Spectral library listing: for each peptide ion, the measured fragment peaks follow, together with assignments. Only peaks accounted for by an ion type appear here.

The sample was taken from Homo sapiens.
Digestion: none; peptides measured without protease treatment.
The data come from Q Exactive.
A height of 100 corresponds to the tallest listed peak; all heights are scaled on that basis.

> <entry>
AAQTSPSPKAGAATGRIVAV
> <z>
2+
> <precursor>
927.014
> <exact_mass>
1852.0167
mass/charge INTENSITY ion
101.070 1 imm(Q)
271.139 1 b3
441.207 2 b5-H2O
914.536 2 y10
985.579 2 y11
1210.716 6 y13
1394.811 14 y15
1481.846 4 y16
1565.831 1 b17
1582.898 3 y17
1664.907 4 b18
1693.931 1 y18-NH3
1710.962 2 y18
1735.934 2 b19
1853.017 100 p
//
Match confidence: 0.99

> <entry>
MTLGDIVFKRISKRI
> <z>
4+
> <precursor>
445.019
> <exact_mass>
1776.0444
mass/charge INTENSITY ion
104.053 11 imm(M)
120.081 3 imm(F)
143.118 2 internal-LG-CO
171.113 2 internal-LG
187.144 18 internal-TL-CO
197.128 2 internal-TL-H2O
201.123 2 internal-IS
205.100 4 a2
215.138 4 internal-TL
233.095 3 b2
286.139 3 internal-LGD
900.613 2 y7
1047.677 18 y8
1129.726 2 y9-NH3
1146.745 22 y9
1259.830 20 y10
1374.854 12 y11
1414.854 5 y12-NH3
1431.879 100 y12
1544.963 21 y13
1628.000 2 y14-H2O
1646.009 6 y14
//
Match confidence: 0.99